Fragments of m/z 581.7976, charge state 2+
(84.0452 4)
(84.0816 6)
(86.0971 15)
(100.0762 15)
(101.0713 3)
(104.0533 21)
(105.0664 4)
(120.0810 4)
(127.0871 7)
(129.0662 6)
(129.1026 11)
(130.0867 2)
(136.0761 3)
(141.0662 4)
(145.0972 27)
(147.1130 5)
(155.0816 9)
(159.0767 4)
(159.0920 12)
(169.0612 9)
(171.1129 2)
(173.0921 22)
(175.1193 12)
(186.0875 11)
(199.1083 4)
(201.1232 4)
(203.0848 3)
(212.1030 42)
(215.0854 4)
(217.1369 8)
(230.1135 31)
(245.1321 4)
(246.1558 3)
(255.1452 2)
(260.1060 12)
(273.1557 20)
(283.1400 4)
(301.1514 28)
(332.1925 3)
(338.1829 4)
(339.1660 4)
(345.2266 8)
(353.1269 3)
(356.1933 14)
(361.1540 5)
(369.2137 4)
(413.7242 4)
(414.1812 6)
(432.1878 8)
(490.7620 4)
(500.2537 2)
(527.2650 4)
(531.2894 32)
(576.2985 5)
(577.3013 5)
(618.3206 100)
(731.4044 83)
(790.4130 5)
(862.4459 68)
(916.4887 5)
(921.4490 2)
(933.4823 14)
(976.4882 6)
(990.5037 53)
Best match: ATGAMLSGEVAR 0.99
Mods: none | Calculated monoisotopic mass: 1161.5812 Da | Bonds covered: 9 of 11
Interpreted peaks:
mz,ion
84.0452,E-H2O immonium
86.0971,L/I immonium
101.0713,internal-GA-CO
104.0533,M immonium
129.0662,internal-GA
141.0662,internal-TG-H2O
145.0972,a2
155.0816,b2-H2O
159.0767,internal-TG
171.1129,internal-VA
173.0921,b2
175.1193,y1
201.1232,internal-LS
203.0848,internal-AM
212.1030,b3-H2O
217.1369,internal-ML-CO
230.1135,b3
245.1321,internal-ML
246.1558,y2
260.1060,internal-GAM
273.1557,a4
283.1400,b4-H2O
301.1514,b4
345.2266,y3
361.1540,internal-TGAM
414.1812,b5-H2O
432.1878,b5
527.2650,b6-H2O
531.2894,y5
618.3206,y6
731.4044,y7
862.4459,y8
933.4823,y9
990.5037,y10

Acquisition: Sample origin: Methylocystis hydrogenophila. Experimental condition: strain: SC2; material: cells. Digested with trypsin. Data acquired on Q Exactive.